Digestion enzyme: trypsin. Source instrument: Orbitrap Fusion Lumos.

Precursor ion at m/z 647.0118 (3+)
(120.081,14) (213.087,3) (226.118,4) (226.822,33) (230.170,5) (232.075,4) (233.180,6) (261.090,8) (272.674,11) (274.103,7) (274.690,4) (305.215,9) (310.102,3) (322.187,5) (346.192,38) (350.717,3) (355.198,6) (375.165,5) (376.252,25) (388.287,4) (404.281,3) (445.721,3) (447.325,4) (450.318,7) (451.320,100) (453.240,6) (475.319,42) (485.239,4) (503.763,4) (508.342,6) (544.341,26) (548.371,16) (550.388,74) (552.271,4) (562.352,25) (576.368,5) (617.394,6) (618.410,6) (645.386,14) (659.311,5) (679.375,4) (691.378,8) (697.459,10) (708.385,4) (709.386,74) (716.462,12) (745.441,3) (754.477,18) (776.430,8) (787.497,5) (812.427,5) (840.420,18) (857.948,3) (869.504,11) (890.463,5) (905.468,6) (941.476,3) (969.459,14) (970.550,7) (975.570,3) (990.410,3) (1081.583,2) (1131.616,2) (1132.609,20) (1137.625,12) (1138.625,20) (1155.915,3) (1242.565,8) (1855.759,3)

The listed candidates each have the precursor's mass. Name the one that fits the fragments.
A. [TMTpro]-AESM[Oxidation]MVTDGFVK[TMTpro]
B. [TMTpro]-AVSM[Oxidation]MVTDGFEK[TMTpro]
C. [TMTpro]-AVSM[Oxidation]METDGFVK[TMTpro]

C, namely [TMTpro]-AVSM[Oxidation]METDGFVK[TMTpro].

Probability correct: 0.99
Assignments:
451.320 → y1
550.388 → y2
697.459 → y3
754.477 → y4
869.504 → y5
970.550 → y6
376.252 → b1
475.319 → b2
562.352 → b3
709.386 → b4
840.420 → b5
1242.565 → b9
1081.583 → y7-H2O
544.341 → b3-H2O
645.386 → b4-CH4SO
691.378 → b4-H2O
776.430 → b5-CH4SO
905.468 → b6-CH4SO
447.325 → a2
812.427 → a5
261.090 → int. ME
274.103 → int. TDG
120.081 → imm(F)
305.215 → cleaved tag